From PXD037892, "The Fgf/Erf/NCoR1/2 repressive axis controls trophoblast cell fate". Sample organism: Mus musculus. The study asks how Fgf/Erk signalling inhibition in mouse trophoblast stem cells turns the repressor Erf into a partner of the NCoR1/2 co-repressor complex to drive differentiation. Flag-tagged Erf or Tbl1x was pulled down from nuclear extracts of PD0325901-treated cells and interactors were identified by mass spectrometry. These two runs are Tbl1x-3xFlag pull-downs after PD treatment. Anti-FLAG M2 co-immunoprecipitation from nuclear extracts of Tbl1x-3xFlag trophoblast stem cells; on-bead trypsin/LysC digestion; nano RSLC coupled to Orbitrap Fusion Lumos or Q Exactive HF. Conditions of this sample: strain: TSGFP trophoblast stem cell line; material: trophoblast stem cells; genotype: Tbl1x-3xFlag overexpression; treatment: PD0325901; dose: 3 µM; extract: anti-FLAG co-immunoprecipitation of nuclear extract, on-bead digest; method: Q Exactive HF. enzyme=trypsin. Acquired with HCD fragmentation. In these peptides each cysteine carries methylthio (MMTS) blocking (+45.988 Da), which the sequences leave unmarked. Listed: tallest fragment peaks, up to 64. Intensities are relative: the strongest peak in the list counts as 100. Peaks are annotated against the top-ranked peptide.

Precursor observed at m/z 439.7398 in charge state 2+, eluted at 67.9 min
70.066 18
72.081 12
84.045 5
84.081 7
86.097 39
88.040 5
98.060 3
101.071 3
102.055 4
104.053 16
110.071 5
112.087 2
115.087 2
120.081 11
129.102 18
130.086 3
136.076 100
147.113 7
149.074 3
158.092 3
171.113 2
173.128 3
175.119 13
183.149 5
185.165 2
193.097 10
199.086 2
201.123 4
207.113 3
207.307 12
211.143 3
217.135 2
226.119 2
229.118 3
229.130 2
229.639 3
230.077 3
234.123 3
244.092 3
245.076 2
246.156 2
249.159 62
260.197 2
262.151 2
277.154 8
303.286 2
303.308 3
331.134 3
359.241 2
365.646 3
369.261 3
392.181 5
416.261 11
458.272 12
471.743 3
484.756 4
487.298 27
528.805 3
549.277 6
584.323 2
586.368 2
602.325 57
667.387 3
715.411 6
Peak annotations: 175.119 (y1 +R), 246.156 (y2 +A), 359.241 (y3 +L), 416.261 (y4 +G), 487.298 (y5 +A), 602.325 (y6 +D), 715.411 (y7 +L), 277.154 (b2 +YL), 392.181 (b3 +D), 158.092 (y1-NH3), 229.130 (y2-NH3), 249.159 (a2), 171.113 (GL internal), 201.123 (LD-CO internal), 229.118 (LD internal), 244.092 (DAG internal), 86.097 (immonium L/I), 88.040 (immonium D), 112.087 (immonium R-NH3), 136.076 (immonium Y)
Top candidate: YLDAGLAR
Estimated probability: 99%
Modified residues: none | Elemental formula: C39H63N11O12 | Intensity explained: 61% | Cleavages seen: 7 of 7 | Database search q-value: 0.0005 | Source protein: Large ribosomal subunit protein uL18 (Rpl5, P47962) | Residues: 145-152 | Species: Mus musculus | Precursor neutral mass: 877.465 Da | Order not fixed by the main ion series: none